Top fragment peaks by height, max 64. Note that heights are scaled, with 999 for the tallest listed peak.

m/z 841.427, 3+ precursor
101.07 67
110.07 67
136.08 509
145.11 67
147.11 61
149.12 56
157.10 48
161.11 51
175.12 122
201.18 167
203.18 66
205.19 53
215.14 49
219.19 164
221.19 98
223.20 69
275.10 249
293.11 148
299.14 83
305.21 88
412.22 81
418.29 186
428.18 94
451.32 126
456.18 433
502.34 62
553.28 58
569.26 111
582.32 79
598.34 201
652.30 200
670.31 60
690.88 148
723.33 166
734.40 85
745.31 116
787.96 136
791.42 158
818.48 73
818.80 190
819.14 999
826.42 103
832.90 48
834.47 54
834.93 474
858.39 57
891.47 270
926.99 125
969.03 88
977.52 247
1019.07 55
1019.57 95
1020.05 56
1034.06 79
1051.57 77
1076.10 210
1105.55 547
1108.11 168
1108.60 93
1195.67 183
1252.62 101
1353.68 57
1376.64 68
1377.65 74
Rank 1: (ac)-SYYITAISNSGGAPEQAYRK(itraq8)
Certainty: secure, 99%
Molecular formula: C105[13C]7H172N29[15N]O36; Theoretical neutral mass: 2521.2756 Da; From protein: Uncharacterized protein (PTTT1_LOCUS48369, A0A8J9TXU2); Protein positions: 2-21; Species: Phaeodactylum tricornutum; Measured neutral mass: 2521.259 Da; Residues whose order the peaks leave open: S1-Y2, G11-A13, P14-R19
Interpreted peaks: 451.32 -> y1 | 1195.67 -> y7 | 598.34 -> y7²⁺ | 690.88 -> y10²⁺ | 734.40 -> y11²⁺ | 791.42 -> y12²⁺ | 834.93 -> y13²⁺ | 891.47 -> y14²⁺ | 926.99 -> y15²⁺ | 977.52 -> y16²⁺ | 1034.06 -> y17²⁺ | 293.11 -> b2 | 456.18 -> b3 | 569.26 -> b4 | 670.31 -> b5 | 826.42 -> y13-NH3²⁺ | 275.10 -> b2-H2O | 652.30 -> b5-H2O | 723.33 -> b6-H2O | 428.18 -> a3 | 215.14 -> internal-IT | 101.07 -> Q immonium | 136.08 -> Y immonium | 305.21 -> intact tag

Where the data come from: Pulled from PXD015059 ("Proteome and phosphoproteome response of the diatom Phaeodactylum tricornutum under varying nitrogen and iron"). The material is from Phaeodactylum tricornutum. Conditions of this sample: material: cells. Proteins were cut into peptides with trypsin. Source instrument: LTQ Orbitrap Velos.